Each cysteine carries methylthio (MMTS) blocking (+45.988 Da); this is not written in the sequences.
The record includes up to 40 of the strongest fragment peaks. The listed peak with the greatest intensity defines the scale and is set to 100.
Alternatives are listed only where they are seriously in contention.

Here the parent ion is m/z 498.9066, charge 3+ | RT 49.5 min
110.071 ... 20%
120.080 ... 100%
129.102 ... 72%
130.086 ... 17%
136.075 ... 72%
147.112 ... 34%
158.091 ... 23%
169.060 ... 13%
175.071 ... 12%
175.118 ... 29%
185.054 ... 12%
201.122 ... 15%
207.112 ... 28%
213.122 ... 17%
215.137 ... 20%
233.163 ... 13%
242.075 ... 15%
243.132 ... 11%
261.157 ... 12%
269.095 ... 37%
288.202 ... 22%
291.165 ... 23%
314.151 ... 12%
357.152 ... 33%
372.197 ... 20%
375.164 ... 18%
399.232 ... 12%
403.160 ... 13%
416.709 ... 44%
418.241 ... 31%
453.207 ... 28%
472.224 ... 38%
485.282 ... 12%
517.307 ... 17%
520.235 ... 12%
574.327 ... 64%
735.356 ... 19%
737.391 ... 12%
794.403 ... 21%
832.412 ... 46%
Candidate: EGSFLEPSKNDSGK - 90%
Modifications: none
Chemical formula: C63H99N17O25
Monoisotopic mass: 1493.6998 Da
Matched intensity: 40%
Bond coverage: 5 of 13
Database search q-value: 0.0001
From protein: Nicotinate-nucleotide pyrophosphorylase [carboxylating] (BNA6, P43619)
Protein's organism: Saccharomyces cerevisiae
Interpreted peaks: 120.080 [immonium F], 129.102 [y1-18], 130.086 [y1-17], 147.112 [y1], 169.060 [b2-18], 291.165 [y3], 403.160 [b4-18], 416.709 [y8^2+], 472.224 [y9-18^2+], 520.235 [y5], 735.356 [y7], 832.412 [y8]

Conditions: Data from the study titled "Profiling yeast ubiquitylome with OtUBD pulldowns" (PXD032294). This sample is of Saccharomyces cerevisiae origin. Yeast grown in YPD to mid-log phase and lysed by cryogrinding with NEM. Lysate was native or urea-denatured, then pulled down with OtUBD or control resin and eluted with glycine pH 2.5. Proteins were MMTS-alkylated, trypsin-digested and analysed by LC-MS/MS on a Q Exactive. Recorded for this sample: material: whole cell lysate, affinity pulldown eluate; medium: YPD; time: mid-exponential phase. Cleaved with trypsin. Which instrument? Q Exactive.